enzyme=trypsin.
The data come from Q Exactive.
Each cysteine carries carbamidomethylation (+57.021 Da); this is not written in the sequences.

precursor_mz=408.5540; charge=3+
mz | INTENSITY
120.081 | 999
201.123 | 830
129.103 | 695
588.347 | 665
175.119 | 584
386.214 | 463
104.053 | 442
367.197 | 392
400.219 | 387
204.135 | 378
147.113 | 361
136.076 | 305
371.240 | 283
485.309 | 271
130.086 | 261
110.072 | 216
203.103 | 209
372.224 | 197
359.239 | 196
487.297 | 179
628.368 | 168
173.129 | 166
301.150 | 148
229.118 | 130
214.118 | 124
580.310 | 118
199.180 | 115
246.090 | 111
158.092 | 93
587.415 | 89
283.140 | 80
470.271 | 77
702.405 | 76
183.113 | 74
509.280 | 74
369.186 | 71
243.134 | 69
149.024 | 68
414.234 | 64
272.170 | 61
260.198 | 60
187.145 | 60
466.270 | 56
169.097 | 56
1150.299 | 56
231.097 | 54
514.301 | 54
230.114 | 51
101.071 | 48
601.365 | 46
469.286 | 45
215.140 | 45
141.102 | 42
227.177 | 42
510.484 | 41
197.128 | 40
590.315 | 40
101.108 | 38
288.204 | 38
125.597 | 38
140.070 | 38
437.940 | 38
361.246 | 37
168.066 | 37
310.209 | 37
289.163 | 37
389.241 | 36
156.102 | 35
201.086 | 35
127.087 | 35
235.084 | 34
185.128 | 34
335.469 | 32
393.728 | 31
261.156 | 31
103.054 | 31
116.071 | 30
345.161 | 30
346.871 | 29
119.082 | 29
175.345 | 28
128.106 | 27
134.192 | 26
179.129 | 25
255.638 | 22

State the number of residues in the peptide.
Residues: 11.

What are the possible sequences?
KGDVIMNVYGK
Reliability: 99%

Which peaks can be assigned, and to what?
129.10: y1-18 | 104.05: imm M | 367.20: y3 | 400.22: b4 | 204.14: y2 | 147.11: y1 | 136.08: imm Y | 130.09: y1-17 | 372.22: a4 | 301.15: b3 | 580.31: y5 | 283.14: b3-18 | 466.27: y4 | 169.10: b2-17 | 101.11: a1 | 345.16: internal MNV

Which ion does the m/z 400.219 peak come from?
Peak m/z 400.219 -> b4: the first 4 residues (KGDV), charge 1+.

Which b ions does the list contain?
b3 and b4.

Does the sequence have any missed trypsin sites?
1 in total, after K1.

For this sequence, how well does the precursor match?
Error +1.8 ppm vs. calculated m/z 408.5533.